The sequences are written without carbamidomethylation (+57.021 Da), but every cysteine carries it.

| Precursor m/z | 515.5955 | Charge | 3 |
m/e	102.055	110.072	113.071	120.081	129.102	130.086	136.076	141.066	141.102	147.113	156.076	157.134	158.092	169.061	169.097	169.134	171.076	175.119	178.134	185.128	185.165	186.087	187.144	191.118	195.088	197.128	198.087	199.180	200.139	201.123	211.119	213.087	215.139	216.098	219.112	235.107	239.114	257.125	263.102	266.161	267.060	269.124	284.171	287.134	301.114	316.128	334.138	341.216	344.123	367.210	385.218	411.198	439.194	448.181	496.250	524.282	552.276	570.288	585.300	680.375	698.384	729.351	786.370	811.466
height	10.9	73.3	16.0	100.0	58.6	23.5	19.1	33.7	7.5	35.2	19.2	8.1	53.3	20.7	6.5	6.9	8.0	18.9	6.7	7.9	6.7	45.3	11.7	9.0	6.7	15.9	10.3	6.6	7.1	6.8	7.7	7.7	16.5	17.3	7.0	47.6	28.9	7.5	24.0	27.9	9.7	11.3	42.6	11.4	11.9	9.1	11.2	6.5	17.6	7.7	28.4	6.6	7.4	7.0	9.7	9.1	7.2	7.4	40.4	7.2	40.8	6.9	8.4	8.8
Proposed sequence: NADFANTIIAETHK - almost certain
Modified residues: none
Error: +1.0 ppm
Intensity explained: 76%
Observed mass: 1543.765 Da
Order taken from the database: N1-A2, A5-T7, A10-E11
Interpreted peaks: 147.113 (y_1), 284.171 (y_2), 385.218 (y_3), 585.300 (y_5), 698.384 (y_6), 811.466 (y_7), 186.087 (b_2), 301.114 (b_3), 448.181 (b_4), 129.102 (y_1-H2O), 130.086 (y_1-NH3), 266.161 (y_2-H2O), 367.210 (y_3-H2O), 496.250 (y_4-H2O), 680.375 (y_6-H2O), 169.061 (b_2-NH3), 158.092 (a_2), 157.134 (int(IA-CO)), 185.128 (int(IA)), 187.144 (int(TI-CO)), 191.118 (int(FA-CO)), 197.128 (int(TI-H2O)), 198.087 (int(NT-H2O)), 211.119 (int(TH-CO)), 215.139 (int(TI)), 216.098 (int(NT)), 219.112 (int(FA)), 235.107 (int(DF-CO)), 239.114 (int(TH)), 263.102 (int(DF)), 269.124 (int(ANT-H2O)), 287.134 (int(ANT)), 334.138 (int(ADF)), 439.194 (int(AETH)), 102.055 (Imm-E), 110.072 (Imm-H), 120.081 (Imm-F)

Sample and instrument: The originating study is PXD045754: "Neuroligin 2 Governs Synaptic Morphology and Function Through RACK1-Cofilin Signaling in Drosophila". Source species: Drosophila melanogaster. Sample conditions: extract: affinity pull-down. Proteolysis was carried out with trypsin. Mass spectrometer: Q Exactive. Fragmentation method: HCD.